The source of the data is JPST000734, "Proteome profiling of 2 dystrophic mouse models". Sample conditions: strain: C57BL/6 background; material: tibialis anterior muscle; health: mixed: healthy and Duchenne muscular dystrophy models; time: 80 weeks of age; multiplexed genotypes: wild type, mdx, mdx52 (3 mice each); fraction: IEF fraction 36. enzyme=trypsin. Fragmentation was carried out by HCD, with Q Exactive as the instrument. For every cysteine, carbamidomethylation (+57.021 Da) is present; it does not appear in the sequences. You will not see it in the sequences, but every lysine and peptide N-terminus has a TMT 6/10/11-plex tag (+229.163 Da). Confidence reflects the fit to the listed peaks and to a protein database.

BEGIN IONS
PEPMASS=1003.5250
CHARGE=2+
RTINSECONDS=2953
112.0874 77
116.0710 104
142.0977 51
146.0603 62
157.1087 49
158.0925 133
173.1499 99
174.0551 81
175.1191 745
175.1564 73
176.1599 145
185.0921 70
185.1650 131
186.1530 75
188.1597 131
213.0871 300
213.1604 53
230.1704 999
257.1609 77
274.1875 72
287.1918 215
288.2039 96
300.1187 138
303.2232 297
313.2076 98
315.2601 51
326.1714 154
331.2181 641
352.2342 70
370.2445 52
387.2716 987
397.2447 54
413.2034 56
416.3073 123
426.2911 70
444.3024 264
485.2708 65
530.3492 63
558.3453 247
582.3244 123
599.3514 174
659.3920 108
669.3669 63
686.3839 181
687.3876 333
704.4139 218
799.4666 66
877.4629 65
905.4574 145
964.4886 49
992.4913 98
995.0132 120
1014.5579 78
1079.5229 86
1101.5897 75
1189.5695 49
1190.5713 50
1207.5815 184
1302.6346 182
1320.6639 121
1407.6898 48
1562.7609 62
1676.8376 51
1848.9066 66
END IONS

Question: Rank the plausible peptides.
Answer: TLNEW[+31.9898]SSQISPDLVR (confidence 90%)

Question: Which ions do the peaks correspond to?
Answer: [(230.1704, "tag ion"), (387.2716, "y3+"), (175.1191, "y1+"), (331.2181, "b1+"), (687.3876, "b4+"), (213.0871, "int PD"), (303.2232, "a1+"), (444.3024, "b2+"), (558.3453, "b3+"), (1207.5815, "b8+"), (686.3839, "y6+"), (599.3514, "y5+"), (326.1714, "int PDL"), (905.4574, "b5+"), (300.1187, "int SPD"), (158.0925, "y1-NH3+"), (185.1650, "int LV-CO"), (416.3073, "a2+"), (582.3244, "y5-NH3+"), (1320.6639, "b9+"), (995.0132, "precursor-NH3++"), (659.3920, "a4+"), (992.4913, "b6+"), (1079.5229, "b7+"), (1014.5579, "y9+"), (257.1609, "y2-NH3+"), (112.0874, "imm(R-NH3)"), (1101.5897, "y10+"), (274.1875, "y2+"), (426.2911, "b2-H2O+"), (185.0921, "int SP"), (799.4666, "y7+"), (485.2708, "y4-NH3+"), (877.4629, "a5+"), (530.3492, "a3+"), (413.2034, "int ISPD"), (213.1604, "int LV"), (370.2445, "y3-NH3+"), (1190.5713, "b8-H2O+ isotope"), (964.4886, "a6+"), (1189.5695, "b8-H2O+"), (157.1087, "y1-H2O+"), (1407.6898, "b10+")]

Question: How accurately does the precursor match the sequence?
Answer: The mass error is +1.8 ppm, as the calculated m/z is 1003.5232.

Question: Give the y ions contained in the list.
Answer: y1, y2, y3, y5, y6, y7, y9 and y10.

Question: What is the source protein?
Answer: Glutamate--cysteine ligase regulatory subunit (Gclm, O09172), residues 50 to 64.

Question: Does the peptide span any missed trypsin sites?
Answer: None present.